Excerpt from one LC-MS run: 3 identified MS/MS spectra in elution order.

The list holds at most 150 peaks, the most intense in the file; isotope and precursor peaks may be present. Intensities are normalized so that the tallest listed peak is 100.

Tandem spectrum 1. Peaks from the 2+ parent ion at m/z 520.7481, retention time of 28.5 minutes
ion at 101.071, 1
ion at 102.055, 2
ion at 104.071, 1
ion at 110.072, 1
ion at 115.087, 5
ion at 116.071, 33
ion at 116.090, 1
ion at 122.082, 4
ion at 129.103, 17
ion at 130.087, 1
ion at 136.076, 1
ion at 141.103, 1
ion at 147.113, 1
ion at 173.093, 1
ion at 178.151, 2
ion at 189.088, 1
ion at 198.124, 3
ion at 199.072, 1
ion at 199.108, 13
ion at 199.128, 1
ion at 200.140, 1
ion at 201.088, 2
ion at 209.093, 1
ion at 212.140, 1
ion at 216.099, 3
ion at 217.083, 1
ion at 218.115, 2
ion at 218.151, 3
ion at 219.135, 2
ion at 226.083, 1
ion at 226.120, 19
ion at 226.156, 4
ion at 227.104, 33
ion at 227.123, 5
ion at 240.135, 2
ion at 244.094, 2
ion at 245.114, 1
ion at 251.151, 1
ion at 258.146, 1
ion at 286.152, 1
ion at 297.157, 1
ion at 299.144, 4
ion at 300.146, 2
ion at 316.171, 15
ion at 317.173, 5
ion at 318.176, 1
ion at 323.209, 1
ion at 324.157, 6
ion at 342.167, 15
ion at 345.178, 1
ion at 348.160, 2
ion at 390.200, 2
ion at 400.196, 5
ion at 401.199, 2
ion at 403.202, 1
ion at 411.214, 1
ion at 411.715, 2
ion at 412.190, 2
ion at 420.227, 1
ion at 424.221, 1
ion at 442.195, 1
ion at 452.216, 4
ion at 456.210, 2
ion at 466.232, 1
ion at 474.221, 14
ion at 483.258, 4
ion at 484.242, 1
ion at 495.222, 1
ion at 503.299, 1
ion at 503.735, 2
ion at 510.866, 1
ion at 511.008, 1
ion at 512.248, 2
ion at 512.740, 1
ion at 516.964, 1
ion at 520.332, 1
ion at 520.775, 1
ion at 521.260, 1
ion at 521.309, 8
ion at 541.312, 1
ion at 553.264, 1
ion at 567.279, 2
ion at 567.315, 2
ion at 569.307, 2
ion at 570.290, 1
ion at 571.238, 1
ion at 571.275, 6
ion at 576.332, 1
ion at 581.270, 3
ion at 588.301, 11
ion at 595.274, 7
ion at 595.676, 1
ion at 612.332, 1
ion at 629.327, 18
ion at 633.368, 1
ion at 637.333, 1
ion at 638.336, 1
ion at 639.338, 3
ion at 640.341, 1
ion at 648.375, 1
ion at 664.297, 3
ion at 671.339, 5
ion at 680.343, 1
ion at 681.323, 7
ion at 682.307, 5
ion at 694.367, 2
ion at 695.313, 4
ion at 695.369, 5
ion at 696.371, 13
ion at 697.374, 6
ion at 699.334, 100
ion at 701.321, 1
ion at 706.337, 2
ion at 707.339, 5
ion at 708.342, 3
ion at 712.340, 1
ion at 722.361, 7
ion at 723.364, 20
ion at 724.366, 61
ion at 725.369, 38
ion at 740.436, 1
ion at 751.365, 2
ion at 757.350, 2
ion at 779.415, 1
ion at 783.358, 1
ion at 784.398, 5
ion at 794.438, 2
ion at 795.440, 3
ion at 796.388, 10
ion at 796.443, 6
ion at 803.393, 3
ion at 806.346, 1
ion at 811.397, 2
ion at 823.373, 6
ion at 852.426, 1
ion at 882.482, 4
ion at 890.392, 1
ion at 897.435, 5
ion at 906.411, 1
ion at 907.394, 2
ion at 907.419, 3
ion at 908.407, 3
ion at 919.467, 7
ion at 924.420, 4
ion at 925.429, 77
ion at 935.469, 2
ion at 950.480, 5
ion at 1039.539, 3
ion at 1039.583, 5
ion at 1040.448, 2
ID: KESEPQPEP
Certainty: 0.99
Mods: none | Molecular formula: C44H69N11O18 | Explained intensity: 46% | Bonds covered: 7 of 8 | From protein: Pinin (PNN, Q9H307) | Organism: Homo sapiens | Order not shown by the fragments: K1-E2
Peaks accounted for: 101.071: Q immonium, 102.055: E immonium, 116.071: y1, 189.088: int ES-CO, 198.124: int PQ-CO, 199.072: int ES-H2O, 199.128: int PQ-CO M+1, 217.083: int ES, 226.120: int PQ, 227.104: y2-H2O, 227.123: int PQ M+1, 240.135: b2-H2O, 245.114: y2, 258.146: b2, 324.157: y3-H2O, 342.167: y3, 345.178: b3, 442.195: int SEPQ, 452.216: y4-H2O, 456.210: b4-H2O, 474.221: b4, 553.264: b5-H2O, 567.279: y5, 571.275: b5, 671.339: a6, 681.323: b6-H2O, 682.307: b6-NH3, 699.334: b6, 783.358: y7, 796.388: b7, 897.435: a8, 907.419: b8-H2O, 908.407: b8-NH3, 925.429: b8

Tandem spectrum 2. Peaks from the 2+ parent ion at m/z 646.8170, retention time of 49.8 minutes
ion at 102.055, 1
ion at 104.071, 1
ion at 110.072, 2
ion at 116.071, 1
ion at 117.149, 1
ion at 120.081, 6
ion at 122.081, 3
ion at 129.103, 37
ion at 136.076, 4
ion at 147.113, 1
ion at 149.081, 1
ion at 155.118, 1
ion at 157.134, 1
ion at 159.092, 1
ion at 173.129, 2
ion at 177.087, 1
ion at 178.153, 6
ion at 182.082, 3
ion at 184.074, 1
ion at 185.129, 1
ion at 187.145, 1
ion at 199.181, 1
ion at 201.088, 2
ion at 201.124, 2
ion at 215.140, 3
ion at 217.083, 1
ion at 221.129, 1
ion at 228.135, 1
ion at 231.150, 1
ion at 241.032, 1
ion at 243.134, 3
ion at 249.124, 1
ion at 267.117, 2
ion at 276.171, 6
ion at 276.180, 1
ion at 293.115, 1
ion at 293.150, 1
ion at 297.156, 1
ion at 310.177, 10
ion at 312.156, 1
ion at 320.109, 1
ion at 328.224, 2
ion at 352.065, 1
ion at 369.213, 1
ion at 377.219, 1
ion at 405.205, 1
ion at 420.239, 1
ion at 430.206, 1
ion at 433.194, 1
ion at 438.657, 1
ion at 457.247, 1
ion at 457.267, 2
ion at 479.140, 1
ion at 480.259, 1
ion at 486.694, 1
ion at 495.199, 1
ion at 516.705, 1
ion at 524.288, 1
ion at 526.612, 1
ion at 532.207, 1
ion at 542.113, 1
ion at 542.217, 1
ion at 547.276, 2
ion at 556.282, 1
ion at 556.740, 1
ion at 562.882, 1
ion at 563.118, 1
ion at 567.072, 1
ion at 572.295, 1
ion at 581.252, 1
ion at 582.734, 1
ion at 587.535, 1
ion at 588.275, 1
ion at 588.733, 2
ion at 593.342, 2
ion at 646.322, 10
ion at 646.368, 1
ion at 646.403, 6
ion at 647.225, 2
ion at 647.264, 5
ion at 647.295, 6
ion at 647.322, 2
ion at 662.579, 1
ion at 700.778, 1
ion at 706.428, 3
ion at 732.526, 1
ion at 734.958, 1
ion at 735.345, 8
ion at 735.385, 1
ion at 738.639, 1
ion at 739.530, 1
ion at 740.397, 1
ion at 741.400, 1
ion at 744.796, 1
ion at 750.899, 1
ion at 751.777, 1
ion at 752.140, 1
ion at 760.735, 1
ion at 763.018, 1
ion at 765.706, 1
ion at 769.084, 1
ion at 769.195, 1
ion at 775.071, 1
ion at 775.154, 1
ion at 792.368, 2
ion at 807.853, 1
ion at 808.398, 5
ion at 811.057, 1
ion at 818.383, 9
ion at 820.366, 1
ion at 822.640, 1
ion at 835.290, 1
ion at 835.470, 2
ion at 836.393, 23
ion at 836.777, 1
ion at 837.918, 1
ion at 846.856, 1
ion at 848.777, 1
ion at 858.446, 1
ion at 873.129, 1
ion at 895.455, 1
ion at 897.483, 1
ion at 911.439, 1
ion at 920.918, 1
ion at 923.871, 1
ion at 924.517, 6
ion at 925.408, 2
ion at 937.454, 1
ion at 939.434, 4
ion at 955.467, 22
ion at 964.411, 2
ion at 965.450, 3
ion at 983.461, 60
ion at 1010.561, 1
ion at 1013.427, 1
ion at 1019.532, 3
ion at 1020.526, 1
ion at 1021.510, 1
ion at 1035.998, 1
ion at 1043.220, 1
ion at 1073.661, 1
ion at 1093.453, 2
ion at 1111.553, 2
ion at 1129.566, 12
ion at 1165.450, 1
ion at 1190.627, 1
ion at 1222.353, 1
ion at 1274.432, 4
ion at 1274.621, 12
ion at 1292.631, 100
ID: GTDRTGFTFKY
Certainty: 0.99
Mods: none | Molecular formula: C59H85N15O18 | Explained intensity: 52% | Bonds covered: 7 of 10 | From protein: DNA replication licensing factor MCM5 (MCM5, P33992) | Organism: Homo sapiens | Order not shown by the fragments: G1-D3, T5-G6
Peaks accounted for: 120.081: F immonium, 136.076: Y immonium, 182.082: y1, 293.150: y2-NH3, 310.177: y2, 377.219: int TFK, 430.206: b4, 457.247: y3, 524.288: int FTFK, 547.276: b10-H2O²⁺, 556.282: b10²⁺, 588.275: b6, 735.345: b7, 808.398: a8, 818.383: b8-H2O, 836.393: b8, 955.467: a9, 965.450: b9-H2O, 983.461: b9, 1019.532: y8, 1111.553: b10, 1292.631: parent

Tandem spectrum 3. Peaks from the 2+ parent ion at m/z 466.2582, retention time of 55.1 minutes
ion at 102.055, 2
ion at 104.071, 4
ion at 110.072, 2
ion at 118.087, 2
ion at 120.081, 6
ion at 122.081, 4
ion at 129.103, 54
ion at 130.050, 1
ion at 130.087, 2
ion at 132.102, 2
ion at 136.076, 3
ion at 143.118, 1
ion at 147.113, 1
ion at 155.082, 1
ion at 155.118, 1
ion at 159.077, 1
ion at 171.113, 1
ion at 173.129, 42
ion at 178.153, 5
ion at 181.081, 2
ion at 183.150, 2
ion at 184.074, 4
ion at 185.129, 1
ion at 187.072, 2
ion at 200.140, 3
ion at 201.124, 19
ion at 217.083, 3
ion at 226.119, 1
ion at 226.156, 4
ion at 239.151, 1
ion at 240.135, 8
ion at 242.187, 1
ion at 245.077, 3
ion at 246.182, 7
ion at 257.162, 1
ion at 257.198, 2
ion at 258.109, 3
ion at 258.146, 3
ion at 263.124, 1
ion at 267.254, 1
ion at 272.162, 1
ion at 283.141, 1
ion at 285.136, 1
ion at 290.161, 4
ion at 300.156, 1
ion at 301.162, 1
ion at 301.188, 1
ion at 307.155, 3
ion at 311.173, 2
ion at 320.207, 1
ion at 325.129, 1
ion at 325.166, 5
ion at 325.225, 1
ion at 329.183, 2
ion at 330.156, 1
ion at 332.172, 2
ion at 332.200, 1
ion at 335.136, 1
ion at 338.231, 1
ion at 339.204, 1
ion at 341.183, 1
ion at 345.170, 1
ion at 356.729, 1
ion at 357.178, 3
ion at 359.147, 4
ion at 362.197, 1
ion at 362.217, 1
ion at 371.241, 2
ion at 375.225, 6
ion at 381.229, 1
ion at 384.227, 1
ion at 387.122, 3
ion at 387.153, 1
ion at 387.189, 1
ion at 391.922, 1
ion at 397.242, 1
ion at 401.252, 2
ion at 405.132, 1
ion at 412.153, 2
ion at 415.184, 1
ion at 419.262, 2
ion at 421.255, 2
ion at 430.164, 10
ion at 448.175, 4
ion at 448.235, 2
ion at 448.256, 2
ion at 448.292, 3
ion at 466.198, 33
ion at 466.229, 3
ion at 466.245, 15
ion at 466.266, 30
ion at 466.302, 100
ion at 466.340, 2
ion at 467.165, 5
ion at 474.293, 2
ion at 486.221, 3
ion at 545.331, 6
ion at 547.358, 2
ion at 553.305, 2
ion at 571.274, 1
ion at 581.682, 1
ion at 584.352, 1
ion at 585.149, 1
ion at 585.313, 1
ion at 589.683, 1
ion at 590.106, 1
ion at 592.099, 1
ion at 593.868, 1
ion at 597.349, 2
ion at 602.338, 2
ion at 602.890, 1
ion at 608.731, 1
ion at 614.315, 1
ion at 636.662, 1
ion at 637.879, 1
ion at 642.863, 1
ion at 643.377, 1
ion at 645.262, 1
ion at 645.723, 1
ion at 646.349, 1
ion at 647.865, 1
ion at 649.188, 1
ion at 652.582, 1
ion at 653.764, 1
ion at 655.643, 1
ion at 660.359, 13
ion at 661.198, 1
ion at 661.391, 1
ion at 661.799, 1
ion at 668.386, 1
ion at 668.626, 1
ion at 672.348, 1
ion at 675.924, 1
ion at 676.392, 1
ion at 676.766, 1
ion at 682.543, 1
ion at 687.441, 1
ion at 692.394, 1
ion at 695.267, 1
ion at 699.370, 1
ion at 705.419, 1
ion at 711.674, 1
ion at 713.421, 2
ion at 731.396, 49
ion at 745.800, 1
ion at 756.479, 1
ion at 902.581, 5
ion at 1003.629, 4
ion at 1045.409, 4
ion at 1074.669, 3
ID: SLADAVEKV
Certainty: 0.98
Mods: none | Molecular formula: C40H70N10O15 | Explained intensity: 25% | Bonds covered: 7 of 8 | From protein: Coiled-coil domain-containing protein 122 (CCDC122, Q5T0U0) | Organism: Homo sapiens | Order not shown by the fragments: S1-L2
Peaks accounted for: 102.055: E immonium, 118.087: y1, 173.129: a2, 201.124: b2, 246.182: y2, 258.109: int ADA, 272.162: b3, 300.156: int LAD, 357.178: int ADAV, 375.225: y3, 387.189: b4, 415.184: int DAVE, 474.293: y4, 545.331: y5, 660.359: y6, 731.396: y7

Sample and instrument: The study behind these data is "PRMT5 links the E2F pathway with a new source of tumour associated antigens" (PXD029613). Species sampled: Homo sapiens. Immunopeptidomics of HLA class I peptides from HCT116 colon cancer cells treated with the PRMT5 inhibitor T1-44 or DMSO vehicle. The aim is to find retained-intron-derived peptides presented on MHC class I after PRMT5 inhibition. Sample conditions: strain: HCT116; material: colon cancer cells. Keep in mind that nobody digested this sample with a protease before measuring it. Measured on Orbitrap Fusion Lumos.